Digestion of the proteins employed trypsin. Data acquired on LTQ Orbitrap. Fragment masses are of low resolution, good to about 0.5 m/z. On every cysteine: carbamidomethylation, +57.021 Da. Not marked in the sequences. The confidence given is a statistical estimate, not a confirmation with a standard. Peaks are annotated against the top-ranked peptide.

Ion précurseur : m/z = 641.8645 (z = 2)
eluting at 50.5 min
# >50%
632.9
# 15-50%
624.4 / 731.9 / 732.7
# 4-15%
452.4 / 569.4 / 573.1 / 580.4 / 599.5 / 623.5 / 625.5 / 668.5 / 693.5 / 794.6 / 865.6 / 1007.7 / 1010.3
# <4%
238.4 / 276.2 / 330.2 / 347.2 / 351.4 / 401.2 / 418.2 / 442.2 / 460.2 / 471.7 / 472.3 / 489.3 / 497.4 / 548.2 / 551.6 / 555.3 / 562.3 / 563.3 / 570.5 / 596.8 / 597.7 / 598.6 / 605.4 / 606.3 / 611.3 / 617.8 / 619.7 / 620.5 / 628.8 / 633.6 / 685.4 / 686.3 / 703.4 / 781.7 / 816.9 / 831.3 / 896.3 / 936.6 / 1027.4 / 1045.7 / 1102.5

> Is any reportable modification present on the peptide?
Yes; a heavy SILAC label on R12.

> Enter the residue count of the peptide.
12 residues in total.

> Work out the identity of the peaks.
y2 +GR[+6.0201]	238.4
y4 +TI	452.4
y5 +Q	580.4
y6 +I	693.5
y7 +T	794.6
y8 +A	865.6
y9 +A	936.6
y10 +A	1007.7
b4-17	401.2
b5-17	472.3
p-18(2+)	632.9

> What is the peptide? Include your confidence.
QFAAATIQTIGR[+6.0201] [confident]

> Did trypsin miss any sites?
Missed sites: 0.

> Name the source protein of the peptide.
AP-3 complex subunit beta-1 (Ap3b1, Q9Z1T1), residues 420 to 431.